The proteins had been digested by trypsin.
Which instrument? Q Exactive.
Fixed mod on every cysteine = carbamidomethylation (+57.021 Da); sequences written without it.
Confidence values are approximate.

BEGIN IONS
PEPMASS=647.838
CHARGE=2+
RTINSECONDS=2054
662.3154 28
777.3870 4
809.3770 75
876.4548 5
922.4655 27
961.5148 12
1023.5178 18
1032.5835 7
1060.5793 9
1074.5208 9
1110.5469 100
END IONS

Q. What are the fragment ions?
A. 662.32: y6; 809.38: y7 +F; 922.47: y8 +L; 1023.52: y9 +T; 1110.55: y10 +S; 961.51: b9; 1060.58: b10 +V; 1032.58: a10

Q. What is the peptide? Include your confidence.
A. AISTLFGRDVSE
Confidence in the match: firm, 99%

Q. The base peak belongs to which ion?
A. For m/z 1110.5469, the assignment is y10: the last 10 residues (STLFGRDVSE), charge 1+.

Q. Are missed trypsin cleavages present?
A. Uncut after R8; total 1.

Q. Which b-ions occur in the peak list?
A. b9 and b10.